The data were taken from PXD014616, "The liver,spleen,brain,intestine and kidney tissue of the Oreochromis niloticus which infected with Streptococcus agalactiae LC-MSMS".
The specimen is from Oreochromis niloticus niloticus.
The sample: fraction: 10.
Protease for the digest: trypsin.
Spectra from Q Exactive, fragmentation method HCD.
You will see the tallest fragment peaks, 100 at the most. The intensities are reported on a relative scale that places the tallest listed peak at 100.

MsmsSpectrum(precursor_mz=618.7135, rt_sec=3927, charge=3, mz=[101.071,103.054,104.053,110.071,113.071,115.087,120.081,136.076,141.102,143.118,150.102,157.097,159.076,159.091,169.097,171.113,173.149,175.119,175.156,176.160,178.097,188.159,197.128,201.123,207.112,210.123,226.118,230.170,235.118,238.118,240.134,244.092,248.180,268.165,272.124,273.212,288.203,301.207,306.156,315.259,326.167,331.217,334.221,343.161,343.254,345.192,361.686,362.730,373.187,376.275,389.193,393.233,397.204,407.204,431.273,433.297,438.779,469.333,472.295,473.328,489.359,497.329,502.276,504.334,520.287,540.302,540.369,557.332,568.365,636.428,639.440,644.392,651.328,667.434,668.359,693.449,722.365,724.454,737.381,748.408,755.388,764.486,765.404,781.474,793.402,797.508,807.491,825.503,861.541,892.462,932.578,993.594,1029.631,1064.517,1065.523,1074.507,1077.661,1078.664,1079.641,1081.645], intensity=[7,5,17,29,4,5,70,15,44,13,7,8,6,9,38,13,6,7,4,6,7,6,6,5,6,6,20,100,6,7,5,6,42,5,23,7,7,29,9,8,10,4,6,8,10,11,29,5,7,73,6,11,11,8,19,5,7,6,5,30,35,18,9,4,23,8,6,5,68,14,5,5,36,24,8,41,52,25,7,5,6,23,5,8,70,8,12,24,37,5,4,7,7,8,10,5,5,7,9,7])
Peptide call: (+229.16)-APVAVGTPAPAGFLK(+229.16) (firm)
PTMs: a TMT 6/10/11-plex tag on the N-terminus and a TMT 6/10/11-plex tag on K15
Chemical formula: C82[13C]8H146N18[15N]2O21
Intensity explained: 45%
Neutral mass: 1853.119 Da
Stretches of unproven order: P2-V3
Ion assignments: 376.275 [y1] | 489.359 [y2] | 636.428 [y3] | 693.449 [y4] | 764.486 [y5] | 861.541 [y6] | 431.273 [y6^2+] | 932.578 [y7] | 1029.631 [y8] | 301.207 [b1] | 497.329 [b3] | 568.365 [b4] | 667.434 [b5] | 724.454 [b6] | 825.503 [b7] | 993.594 [b9] | 557.332 [y9-NH3^2+] | 807.491 [b7-H2O] | 273.212 [a1] | 469.333 [a3] | 540.369 [a4] | 639.440 [a5] | 797.508 [a7] | 226.118 [int PAG] | 240.134 [int APA] | 268.165 [int PVA] | 373.187 [int PAGF] | 120.081 [immonium F] | 230.170 [cleaved tag]